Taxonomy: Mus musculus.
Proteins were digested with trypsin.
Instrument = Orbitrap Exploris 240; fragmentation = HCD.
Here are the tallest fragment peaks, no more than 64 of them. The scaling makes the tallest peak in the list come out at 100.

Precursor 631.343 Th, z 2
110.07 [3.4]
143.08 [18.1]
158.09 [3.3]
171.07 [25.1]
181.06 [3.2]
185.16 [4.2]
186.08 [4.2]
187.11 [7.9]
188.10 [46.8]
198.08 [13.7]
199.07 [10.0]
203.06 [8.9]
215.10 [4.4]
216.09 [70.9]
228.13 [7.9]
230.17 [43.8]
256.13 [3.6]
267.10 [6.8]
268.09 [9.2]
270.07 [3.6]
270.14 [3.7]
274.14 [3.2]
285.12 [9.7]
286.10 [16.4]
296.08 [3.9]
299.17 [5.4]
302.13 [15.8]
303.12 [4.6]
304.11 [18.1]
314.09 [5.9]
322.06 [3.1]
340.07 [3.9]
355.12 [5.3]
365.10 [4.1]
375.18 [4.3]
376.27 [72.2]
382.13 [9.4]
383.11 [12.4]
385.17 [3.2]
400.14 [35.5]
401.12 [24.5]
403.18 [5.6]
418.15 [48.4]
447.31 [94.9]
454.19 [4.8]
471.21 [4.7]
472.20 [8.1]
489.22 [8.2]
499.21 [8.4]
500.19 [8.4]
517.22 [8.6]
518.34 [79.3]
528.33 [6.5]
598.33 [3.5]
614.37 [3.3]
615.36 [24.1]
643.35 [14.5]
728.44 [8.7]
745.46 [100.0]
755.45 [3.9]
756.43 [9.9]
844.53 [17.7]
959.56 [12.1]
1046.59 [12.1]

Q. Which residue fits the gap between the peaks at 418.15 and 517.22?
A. The two peaks differ by 99.07; this matches valine (V), residue mass 99.07.

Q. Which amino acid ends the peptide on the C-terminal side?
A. Lysine (K)

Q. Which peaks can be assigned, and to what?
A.
ion	m/z
y5	745.46
y2	447.31
y3	518.34
y1	376.27
b2	216.09
b4	418.15
a2	188.10
tag ion	230.17
b4-H2O	400.14
b4-NH3	401.12
y4-NH3	615.36
internal AA	143.08
internal TSD	304.11
y6	844.53
b3-NH3	286.10
internal SDV	302.13
b2-H2O	198.08
y7	959.56
y8	1046.59
b2-NH3	199.07
b3-H2O	285.12
internal SD	203.06
y5-NH3	728.44
b5	517.22
b5-NH3	500.19
b5-H2O	499.21
a5	489.22
internal IN	228.13
internal DV-CO	187.11
internal TSDV	403.18
internal INA	299.17
b3	303.12
internal DV	215.10
internal NA	186.08
internal NA-CO	158.09
y4-H2O	614.37

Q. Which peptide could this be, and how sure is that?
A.
- NTSDVINAAK[+229.1629] (0.99)